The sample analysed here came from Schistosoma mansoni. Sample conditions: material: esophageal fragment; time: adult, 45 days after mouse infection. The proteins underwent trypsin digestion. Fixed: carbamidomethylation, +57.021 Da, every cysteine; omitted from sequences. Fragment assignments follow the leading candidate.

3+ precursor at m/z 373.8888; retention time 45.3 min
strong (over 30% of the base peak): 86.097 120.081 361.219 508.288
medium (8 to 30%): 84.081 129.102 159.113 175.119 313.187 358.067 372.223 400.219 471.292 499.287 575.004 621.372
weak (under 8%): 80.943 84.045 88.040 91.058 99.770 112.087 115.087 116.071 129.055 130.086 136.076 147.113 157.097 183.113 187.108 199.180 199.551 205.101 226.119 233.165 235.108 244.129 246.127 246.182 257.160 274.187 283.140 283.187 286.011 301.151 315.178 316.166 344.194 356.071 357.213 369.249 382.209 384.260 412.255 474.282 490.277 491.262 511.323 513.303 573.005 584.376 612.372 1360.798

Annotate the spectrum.
| m/z | ion |
|---|---|
| 175.119 | y1 +R |
| 274.187 | y2 +V |
| 361.219 | y3 +S |
| 508.288 | y4 +F |
| 621.372 | y5 +L |
| 244.129 | b2 +DK |
| 301.151 | b3 +G |
| 400.219 | b4 +V |
| 499.287 | b5 +V |
| 612.372 | b6 +L |
| 257.160 | y2-NH3 |
| 344.194 | y3-NH3 |
| 490.277 | y4-H2O |
| 491.262 | y4-NH3 |
| 226.119 | b2-H2O |
| 283.140 | b3-H2O |
| 382.209 | b4-H2O |
| 88.040 | a1 |
| 372.223 | a4 |
| 471.292 | a5 |
| 584.376 | a6 |
| 129.102 | internal-GV-CO |
| 157.097 | internal-GV |
| 159.113 | internal-SV-CO |
| 187.108 | internal-SV |
| 235.108 | internal-FS |
| 369.249 | internal-GVVL |
| 384.260 | internal-KGVV |
| 84.081 | immonium K-NH3 |
| 86.097 | immonium L/I |
| 112.087 | immonium R-NH3 |
| 120.081 | immonium F |

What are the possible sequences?
  DKGVVLFSVR [99%]

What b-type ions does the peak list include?
b2, b3, b4, b5 and b6.